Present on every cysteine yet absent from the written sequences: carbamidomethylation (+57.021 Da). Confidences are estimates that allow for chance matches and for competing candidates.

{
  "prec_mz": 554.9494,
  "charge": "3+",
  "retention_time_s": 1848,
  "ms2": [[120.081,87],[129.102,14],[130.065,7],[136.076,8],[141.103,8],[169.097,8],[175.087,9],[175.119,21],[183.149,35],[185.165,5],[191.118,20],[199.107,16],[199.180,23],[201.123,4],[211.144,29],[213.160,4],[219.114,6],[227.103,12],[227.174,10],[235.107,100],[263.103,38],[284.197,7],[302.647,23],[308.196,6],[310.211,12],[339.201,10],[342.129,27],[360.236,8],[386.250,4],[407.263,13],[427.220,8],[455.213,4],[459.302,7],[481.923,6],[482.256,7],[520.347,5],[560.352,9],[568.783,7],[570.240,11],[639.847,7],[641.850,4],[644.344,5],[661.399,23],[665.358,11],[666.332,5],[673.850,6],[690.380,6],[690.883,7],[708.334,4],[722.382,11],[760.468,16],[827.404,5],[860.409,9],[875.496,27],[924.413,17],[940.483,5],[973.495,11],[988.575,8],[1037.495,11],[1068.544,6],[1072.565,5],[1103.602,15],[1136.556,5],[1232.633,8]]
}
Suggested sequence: DFAPEDIDVTTVGKR (prob. 0.99)
Mods: none; Formula: C72H115N19O26; Precursor mass error: +0.2 ppm; Matched intensity: 56%; Bonds covered: 11 of 14; Taxon: Echinococcus multilocularis; Observed mass: 1661.826 Da; Order taken from the database: D1-F2, P4-E5, G13-K14
Annotation: y1 at 175.12, y3 at 360.24, y4 at 459.30, y5 at 560.35, y6 at 661.40, y7 at 760.47, y8 at 875.50, y9 at 988.58, y10 at 1103.60, y12++ at 665.36, b2 at 263.10, a2 at 235.11, internal AP-CO at 141.10, internal AP at 169.10, internal FA-CO at 191.12, internal PE-CO at 199.11, internal VT at 201.12, internal FA at 219.11, internal PE at 227.10, internal PED at 342.13, internal PEDI at 455.21, internal PEDID at 570.24, Imm-F at 120.08

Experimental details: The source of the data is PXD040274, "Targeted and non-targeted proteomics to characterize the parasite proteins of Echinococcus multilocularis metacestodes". Sample origin: Echinococcus multilocularis. Sample conditions: material: metacestode vesicle tissue; method: nanoLC C18, Q Exactive, data-dependent label-free. Digestion was done with trypsin. Acquired with HCD fragmentation.